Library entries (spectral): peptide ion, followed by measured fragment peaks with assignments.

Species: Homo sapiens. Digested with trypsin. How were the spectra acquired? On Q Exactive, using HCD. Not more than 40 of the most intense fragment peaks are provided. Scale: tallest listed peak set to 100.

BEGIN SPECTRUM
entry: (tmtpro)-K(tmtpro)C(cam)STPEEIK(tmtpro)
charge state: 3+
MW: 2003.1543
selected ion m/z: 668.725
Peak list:
102.055   13 = E immonium
175.119   27
199.108   13
227.102   20
230.170   100
232.177   13
233.180   36
305.214   52 = intact tag
356.145   28 = PEE internal
388.287   24
403.230   14
449.277   13 = b2 2+
451.320   100 = y1
478.796   18
492.793   24 = b3 2+
529.319   27
543.317   34 = b4 2+
564.404   48 = y2
577.378   16
583.405   14
594.305   25
656.365   14 = b6 2+
693.446   31 = y3
720.886   34 = b7 2+
723.358   14
886.441   34
919.557   89
920.544   32
922.532   24
923.033   29
924.526   19
925.040   29
925.528   42
930.522   16
1175.641   15
1683.888   29
1687.907   14
1691.928   13
1693.919   24
1695.923   26
END SPECTRUM
Match probability: 99%

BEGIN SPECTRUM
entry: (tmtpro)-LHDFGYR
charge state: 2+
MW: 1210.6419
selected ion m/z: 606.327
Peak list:
110.072   56 = H immonium
112.087   6 = R-NH3 immonium
115.087   6
120.081   6 = F immonium
136.076   23 = Y immonium
158.092   12 = y1-NH3
175.119   37 = y1
193.097   6
230.170   8
233.180   7
253.093   20 = HD internal
278.182   7
305.214   11 = intact tag
321.155   8 = y2-NH3
335.696   16
378.177   9 = y3-NH3
382.151   6
390.303   10 = a1
395.203   7 = y3
418.298   21 = b1
420.241   13
437.741   8 = b5 2+
451.320   8
457.183   5 = HDFG internal
525.245   11 = y4-NH3
542.272   100 = y4
555.357   7 = b2
657.297   8 = y5
670.383   13 = b3
734.325   5
777.329   7 = y6-NH3
794.353   7 = y6
1033.485   7
1039.504   10
1050.514   18
1051.513   25
1053.523   14
1054.520   16
1055.531   19
1056.531   32
END SPECTRUM
Match probability: 99%

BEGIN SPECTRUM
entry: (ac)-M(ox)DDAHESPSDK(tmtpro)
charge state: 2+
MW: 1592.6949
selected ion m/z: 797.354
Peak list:
110.072   100 = H immonium
181.108   5 = AH-CO internal
190.053   25 = b1
209.103   12 = AH internal
230.170   10
239.114   8 = HE-CO internal
241.082   4 = b2-CH4SO
249.098   5 = HE-H2O internal
267.109   21 = HE internal
305.214   7 = intact tag
306.120   6
336.130   4 = HES-H2O internal
338.146   7 = AHE internal
354.141   5 = HES internal
356.109   14 = b3-CH4SO
388.288   8
420.107   14 = b3
425.177   4 = AHES internal
427.146   7 = b4-CH4SO
451.320   27 = y1
453.173   4 = DAHE internal
536.211   9
552.284   5 = y7 2+
564.205   30 = b5-CH4SO
566.347   8 = y2
582.197   4
600.208   16 = a5
628.203   20 = b5
653.377   10 = y3
665.253   7
693.248   29 = b6-CH4SO
732.420   4 = y4-H2O
750.431   59 = y4
752.283   4
757.246   13 = b6
780.279   14 = b7-CH4SO
837.464   41 = y5
844.274   4 = b7
948.492   4 = y6-H2O
966.507   16 = y6
END SPECTRUM
Match probability: 99%

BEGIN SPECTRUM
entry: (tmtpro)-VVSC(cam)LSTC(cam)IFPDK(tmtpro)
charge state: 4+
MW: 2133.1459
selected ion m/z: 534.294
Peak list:
103.055   7
105.066   4
116.017   9
119.082   4
120.081   100 = F immonium
136.076   7
171.076   5
185.092   4 = PD-CO internal
213.087   4 = PD internal
219.174   20
230.170   8
240.098   8
246.127   14 = C(cam)L-CO internal
252.179   6
258.109   4
262.085   7 = TC(cam) internal
274.122   7 = C(cam)L internal
284.160   4
305.214   16 = intact tag
308.089   6
321.202   6
331.107   9 = STC(cam)-H2O internal
332.203   18 = y3 2+
349.117   5 = STC(cam) internal
366.705   6
376.288   17 = a1
386.747   6
404.283   71 = b1
451.320   40 = y1
503.351   39 = b2
566.347   27 = y2
572.372   17 = b3-H2O
590.383   23 = b3
659.404   21
663.399   68 = y3
722.419   9 = a4
732.403   9 = b4-H2O
750.413   34 = b4
810.467   9 = y4
863.497   11 = b5
END SPECTRUM
Match probability: 99%

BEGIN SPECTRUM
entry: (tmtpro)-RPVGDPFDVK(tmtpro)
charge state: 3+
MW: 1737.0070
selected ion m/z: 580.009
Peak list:
110.072   9
147.113   6
159.092   9
169.133   9
217.133   7
222.157   6
230.170   13
233.180   5
294.191   5
305.214   11 = intact tag
306.711   6
360.155   18 = DPF internal
369.177   16 = PVGD internal
379.253   21
414.745   6
415.246   100 = b5 2+
419.293   9
444.289   25
451.320   33 = y1
461.315   11 = b1
550.388   23 = y2
594.820   26 = b8 2+
665.415   12 = y3
668.349   24
672.356   32
674.368   33
700.351   5
737.404   6
754.419   5
757.500   6
790.945   6
812.458   17 = b5-NH3
829.484   45 = b5
909.536   24 = y5
1031.505   6
1033.515   7
1188.633   19 = b8
1415.742   6
1423.756   7
1427.780   7
END SPECTRUM
Match probability: 99%